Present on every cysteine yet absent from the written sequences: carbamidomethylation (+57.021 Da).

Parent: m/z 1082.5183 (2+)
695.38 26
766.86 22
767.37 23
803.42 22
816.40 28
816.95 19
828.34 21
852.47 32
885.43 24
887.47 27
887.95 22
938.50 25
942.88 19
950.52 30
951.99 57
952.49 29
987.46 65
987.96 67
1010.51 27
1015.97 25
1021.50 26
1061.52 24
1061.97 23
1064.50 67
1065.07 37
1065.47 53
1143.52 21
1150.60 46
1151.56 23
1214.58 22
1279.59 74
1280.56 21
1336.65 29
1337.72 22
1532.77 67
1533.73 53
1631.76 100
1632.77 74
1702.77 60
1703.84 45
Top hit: AAANGHPLAFAEEGPVVAAEAGD - very strong, 99%
Precursor mass error: -0.6 ppm | Share of listed intensity explained: 67% | Protein's organism: Acidithiobacillus caldus | Order taken from the database: A1-A9, P15-V16
Peak labels:
695.38 26 ?
766.86 22 b16²⁺
767.37 23 ?
803.42 22 b9
816.40 28 b17²⁺
816.95 19 ?
828.34 21 y9
852.47 32 ?
885.43 24 y10
887.47 27 b19²⁺
887.95 22 ?
938.50 25 ?
942.88 19 ?
950.52 30 b10
951.99 57 b20²⁺
952.49 29 ?
987.46 65 b21²⁺
987.96 67 ?
1010.51 27 ?
1015.97 25 b22²⁺
1021.50 26 b11
1061.52 24 ?
1061.97 23 ?
1064.50 67 ?
1065.07 37 ?
1065.47 53 ?
1143.52 21 y12
1150.60 46 b12
1151.56 23 b12 iso1
1214.58 22 y13
1279.59 74 b13
1280.56 21 b13 iso1
1336.65 29 b14
1337.72 22 b14 iso1
1532.77 67 b16
1533.73 53 b16 iso1
1631.76 100 b17
1632.77 74 b17 iso1
1702.77 60 b18
1703.84 45 b18 iso1

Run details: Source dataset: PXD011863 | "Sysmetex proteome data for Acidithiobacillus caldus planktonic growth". Sample origin: Acidithiobacillus caldus. Experimental condition: material: planktonic cells. Proteins were cut into peptides with trypsin. Spectra were acquired on LTQ Orbitrap Elite. Fragments were measured at unit resolution, so match them within 0.5 m/z.